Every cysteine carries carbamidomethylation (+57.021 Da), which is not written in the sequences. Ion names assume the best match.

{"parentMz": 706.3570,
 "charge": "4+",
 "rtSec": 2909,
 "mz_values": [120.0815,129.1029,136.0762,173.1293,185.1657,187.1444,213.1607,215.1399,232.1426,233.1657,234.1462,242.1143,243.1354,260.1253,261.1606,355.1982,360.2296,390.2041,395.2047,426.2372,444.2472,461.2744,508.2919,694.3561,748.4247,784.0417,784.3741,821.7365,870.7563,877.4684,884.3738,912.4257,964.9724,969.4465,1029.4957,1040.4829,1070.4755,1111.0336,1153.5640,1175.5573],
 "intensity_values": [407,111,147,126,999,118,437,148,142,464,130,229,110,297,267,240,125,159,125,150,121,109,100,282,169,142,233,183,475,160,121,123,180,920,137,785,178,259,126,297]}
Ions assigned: 185.17 -> a2 | 870.76 -> y22³⁺ | 233.17 -> int. FL-CO | 213.16 -> b2 | 120.08 -> immonium F | 1175.56 -> y20²⁺ | 261.16 -> int. FL | 1111.03 -> y19²⁺ | 784.37 -> y20³⁺ iso1 | 821.74 -> y21³⁺ | 964.97 -> y17²⁺ | 748.42 -> y7 | 877.47 -> y8 | 390.20 -> int. FLE | 215.14 -> int. LE-CO | 136.08 -> immonium Y | 784.04 -> y20³⁺ | 1029.50 -> y18²⁺ | 234.15 -> y2 | 360.23 -> b3 | 444.25 -> y4-NH3 | 129.10 -> y1-H2O | 243.14 -> int. LE | 461.27 -> y4
First choice: IVFLEYESSEKEKDTFESTVQVSK 90%
Modified residues: none
Calculated monoisotopic mass: 2821.3909 Da
Precursor error: +2.8 ppm
Bonds covered: 10 of 23
From protein: Phosphatidylinositol-3,5-bisphosphate 3-phosphatase MTMR14 (MTMR14, Q8NCE2)
Taxon: Homo sapiens
Neutral mass: 2821.399 Da
Order taken from the database: I1-V2, S8-F16, S18-V20, Q21-V22, S23-K24

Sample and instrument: Organism of origin: Homo sapiens. The method of fragmentation was HCD.